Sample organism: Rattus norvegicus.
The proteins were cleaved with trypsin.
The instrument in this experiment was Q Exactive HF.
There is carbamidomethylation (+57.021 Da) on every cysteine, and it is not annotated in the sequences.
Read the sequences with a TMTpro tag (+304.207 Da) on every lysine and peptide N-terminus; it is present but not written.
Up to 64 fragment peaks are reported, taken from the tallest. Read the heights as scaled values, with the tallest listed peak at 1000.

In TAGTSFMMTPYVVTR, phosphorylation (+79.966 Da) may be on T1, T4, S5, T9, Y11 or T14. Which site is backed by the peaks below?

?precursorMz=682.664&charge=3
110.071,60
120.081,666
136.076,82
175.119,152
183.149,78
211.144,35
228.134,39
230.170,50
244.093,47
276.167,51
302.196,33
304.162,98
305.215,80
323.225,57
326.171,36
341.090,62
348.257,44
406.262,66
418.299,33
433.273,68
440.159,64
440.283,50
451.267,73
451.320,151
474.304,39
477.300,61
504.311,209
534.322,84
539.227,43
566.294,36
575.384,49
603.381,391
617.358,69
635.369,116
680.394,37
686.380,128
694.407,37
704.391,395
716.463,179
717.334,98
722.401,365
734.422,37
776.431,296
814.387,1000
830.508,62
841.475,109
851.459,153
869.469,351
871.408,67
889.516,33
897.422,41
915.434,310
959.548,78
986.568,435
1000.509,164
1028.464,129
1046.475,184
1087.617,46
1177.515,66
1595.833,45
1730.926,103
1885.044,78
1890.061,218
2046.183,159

Site = Y11; peptide = TAGTSFMMTPY(ph)VVTR. A modification at Y11 accounts for y5 at 717.334 and y6 at 814.387, whereas one at T9 does not. Ion(s) y2 at 276.167 and y4 at 474.304: match for Y11, no match for T14. Y11 fits b5 at 722.401, y6 at 814.387 and b6 at 869.469; the alternative, S5, fails to.

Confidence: secure, 99%
Annotated peaks:
imm. F	120.081
imm. Y	136.076
y1	175.119
y2	276.167
intact tag	305.215
int(PY(ph))	341.090
b1	406.262
int(PY(ph)V)	440.159
y4	474.304
b2	477.300
b3	534.322
int(PY(ph)VV)	539.227
b4-H2O	617.358
b4	635.369
a5	694.407
b5-H2O	704.391
y5	717.334
b5	722.401
y6	814.387
a6	841.475
b6-H2O	851.459
b6	869.469
y7-H2O	897.422
y7	915.434
b7	1000.509
y8-H2O	1028.464
y8	1046.475
y9	1177.515